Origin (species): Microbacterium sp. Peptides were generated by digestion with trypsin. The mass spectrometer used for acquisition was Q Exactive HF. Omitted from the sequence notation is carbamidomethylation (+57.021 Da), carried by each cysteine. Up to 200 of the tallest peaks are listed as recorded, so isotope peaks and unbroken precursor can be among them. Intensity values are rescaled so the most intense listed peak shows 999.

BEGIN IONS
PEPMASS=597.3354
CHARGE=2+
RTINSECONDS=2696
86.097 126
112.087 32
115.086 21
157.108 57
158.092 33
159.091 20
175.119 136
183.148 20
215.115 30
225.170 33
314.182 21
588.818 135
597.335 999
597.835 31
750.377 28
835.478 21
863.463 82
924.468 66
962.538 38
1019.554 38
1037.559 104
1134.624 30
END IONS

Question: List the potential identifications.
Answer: RLYTESLVGR (confidence 0.99)

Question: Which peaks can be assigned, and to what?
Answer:
Imm-L/I	86.097
Imm-R-NH3	112.087
y1-H2O	157.108
y1-NH3	158.092
y1	175.119
y2-NH3	215.115
y3-NH3	314.182
prec-NH3²⁺	588.818
prec²⁺	597.335
prec²⁺ isotope	597.835
b6	750.377
b7	863.463
y8	924.468
b8	962.538
b9	1019.554
y9	1037.559

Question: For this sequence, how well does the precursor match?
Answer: The error is -0.1 ppm, given a calculated m/z of 597.3355.

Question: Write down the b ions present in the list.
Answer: b6, b7, b8 and b9.